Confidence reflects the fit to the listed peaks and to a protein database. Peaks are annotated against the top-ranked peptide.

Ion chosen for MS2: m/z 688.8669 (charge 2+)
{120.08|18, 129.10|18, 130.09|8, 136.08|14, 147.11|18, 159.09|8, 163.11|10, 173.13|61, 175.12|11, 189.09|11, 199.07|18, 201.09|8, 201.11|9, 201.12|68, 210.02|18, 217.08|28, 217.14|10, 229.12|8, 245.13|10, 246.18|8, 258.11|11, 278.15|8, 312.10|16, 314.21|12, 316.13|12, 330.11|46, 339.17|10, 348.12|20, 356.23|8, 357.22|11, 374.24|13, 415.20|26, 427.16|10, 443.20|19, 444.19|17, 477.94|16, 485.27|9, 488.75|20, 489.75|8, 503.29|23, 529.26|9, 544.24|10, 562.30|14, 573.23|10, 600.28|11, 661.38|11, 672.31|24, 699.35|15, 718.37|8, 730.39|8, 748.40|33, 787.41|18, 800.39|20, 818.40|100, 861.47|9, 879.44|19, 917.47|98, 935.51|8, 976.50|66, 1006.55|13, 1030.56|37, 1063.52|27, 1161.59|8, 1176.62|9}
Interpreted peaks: 129.10 y1-H2O, 130.09 y1-NH3, 147.11 y1, 173.13 a2, 201.12 b2, 278.15 y2, 314.21 b3, 415.20 internal-PMSV, 488.75 y9^2, 562.30 y5, 600.28 internal-PMSVNA, 661.38 y6, 730.39 y7-H2O, 748.40 y7, 879.44 y8, 976.50 y9, 1063.52 y10, 1176.62 y11
Top candidate: SLLSPMSVNAVMK
Est. probability: 0.99
Modified residues: none; Molecular formula: C59H105N15O18S2; Monoisotopic mass: 1375.7203 Da; Bond coverage: 9 of 12; Taxon: Homo sapiens; Observed mass: 1375.719 Da; Peptide ends: one end was not made by the enzyme; Order not fixed by the main ion series: S1-L2, N9-V11

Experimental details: Organism of origin: Homo sapiens. Sample conditions: strain: HEK293T; material: cells; genotype: 3x-FLAG empty vector; treatment: anti-FLAG pull-down; extract: anti-FLAG immunoprecipitation. The digestion used trypsin. The instrument was Orbitrap Fusion, and the fragmentation method was HCD.